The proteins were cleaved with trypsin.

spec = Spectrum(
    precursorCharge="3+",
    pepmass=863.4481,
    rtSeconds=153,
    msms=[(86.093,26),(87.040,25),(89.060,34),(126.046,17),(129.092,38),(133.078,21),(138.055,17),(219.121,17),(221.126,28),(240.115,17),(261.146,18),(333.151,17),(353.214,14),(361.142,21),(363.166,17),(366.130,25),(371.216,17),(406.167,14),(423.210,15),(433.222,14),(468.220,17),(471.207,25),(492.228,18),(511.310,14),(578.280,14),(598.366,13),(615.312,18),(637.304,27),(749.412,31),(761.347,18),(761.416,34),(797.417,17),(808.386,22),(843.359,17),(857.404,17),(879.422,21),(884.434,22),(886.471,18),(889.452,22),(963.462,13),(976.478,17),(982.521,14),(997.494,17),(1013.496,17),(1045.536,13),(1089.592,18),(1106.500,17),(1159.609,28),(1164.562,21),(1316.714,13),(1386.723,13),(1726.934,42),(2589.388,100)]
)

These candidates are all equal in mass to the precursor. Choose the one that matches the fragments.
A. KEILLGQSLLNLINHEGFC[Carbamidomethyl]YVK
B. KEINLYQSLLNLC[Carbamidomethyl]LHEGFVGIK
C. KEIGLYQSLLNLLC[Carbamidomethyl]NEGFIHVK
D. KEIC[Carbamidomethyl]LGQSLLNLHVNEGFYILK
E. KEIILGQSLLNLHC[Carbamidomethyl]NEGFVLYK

B fits best.

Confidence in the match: 99%
Assignments: 86.093 [imm. L/I]; 353.214 [b3-H2O]; 371.216 [b3]; 598.366 [b5]; 749.412 [y7]; 761.416 [b6]; 886.471 [y8]; 889.452 [b7]; 976.478 [b8]; 982.521 [y9-NH3]; 1013.496 [b17²⁺]; 1089.592 [b9]; 1159.609 [y10]; 1316.714 [b11]; 1386.723 [y12]